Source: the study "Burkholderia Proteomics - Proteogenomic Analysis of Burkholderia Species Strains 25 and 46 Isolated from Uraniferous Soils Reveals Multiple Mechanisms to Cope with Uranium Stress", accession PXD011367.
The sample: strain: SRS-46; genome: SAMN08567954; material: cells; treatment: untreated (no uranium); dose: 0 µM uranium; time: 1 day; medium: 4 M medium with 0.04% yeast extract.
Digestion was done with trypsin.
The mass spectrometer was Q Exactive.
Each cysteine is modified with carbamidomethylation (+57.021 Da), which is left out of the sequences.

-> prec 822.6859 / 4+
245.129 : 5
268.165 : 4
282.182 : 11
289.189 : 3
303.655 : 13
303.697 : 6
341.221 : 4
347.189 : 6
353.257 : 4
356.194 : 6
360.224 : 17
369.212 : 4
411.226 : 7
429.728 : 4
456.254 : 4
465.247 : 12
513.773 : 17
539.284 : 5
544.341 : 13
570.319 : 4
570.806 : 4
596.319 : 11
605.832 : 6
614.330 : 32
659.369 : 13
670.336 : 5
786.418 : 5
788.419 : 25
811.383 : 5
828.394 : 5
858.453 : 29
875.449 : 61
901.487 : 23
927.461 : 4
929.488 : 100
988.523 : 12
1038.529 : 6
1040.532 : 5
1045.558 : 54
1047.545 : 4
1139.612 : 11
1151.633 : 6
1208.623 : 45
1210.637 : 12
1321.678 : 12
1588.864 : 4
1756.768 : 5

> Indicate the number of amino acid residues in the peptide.
Residues: 32.

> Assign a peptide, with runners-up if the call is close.
RAVEGTPFAPLAEQMTGPLIYGISEDAIAAAK
ID confidence: 0.99
Alternatives: -

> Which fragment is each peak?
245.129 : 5 [internal PF]
268.165 : 4 [internal GPL]
282.182 : 11 [internal APL]
289.189 : 3 [y3]
303.655 : 13 [?]
303.697 : 6 [?]
341.221 : 4 [?]
347.189 : 6 [b7-H2O²⁺]
353.257 : 4 [?]
356.194 : 6 [b7²⁺]
360.224 : 17 [y4]
369.212 : 4 [internal TGPL]
411.226 : 7 [internal PLAE]
429.728 : 4 [b8²⁺]
456.254 : 4 [b4]
465.247 : 12 [b9²⁺]
513.773 : 17 [b10²⁺]
539.284 : 5 [internal PLAEQ]
544.341 : 13 [y6]
570.319 : 4 [b11²⁺]
570.806 : 4 [?]
596.319 : 11 [b6-H2O]
605.832 : 6 [b12²⁺]
614.330 : 32 [b6]
659.369 : 13 [y7]
670.336 : 5 [?]
786.418 : 5 [y16-NH3²⁺]
788.419 : 25 [y8]
811.383 : 5 [?]
828.394 : 5 [?]
858.453 : 29 [b8]
875.449 : 61 [y9]
901.487 : 23 [a9]
927.461 : 4 [b18²⁺]
929.488 : 100 [b9]
988.523 : 12 [y10]
1038.529 : 6 [?]
1040.532 : 5 [b20²⁺]
1045.558 : 54 [y11]
1047.545 : 4 [?]
1139.612 : 11 [b11]
1151.633 : 6 [?]
1208.623 : 45 [y12]
1210.637 : 12 [b12]
1321.678 : 12 [y13]
1588.864 : 4 [y16]
1756.768 : 5 [?]

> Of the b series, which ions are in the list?
b4, b6, b7, b8, b9, b10, b11, b12, b18 and b20.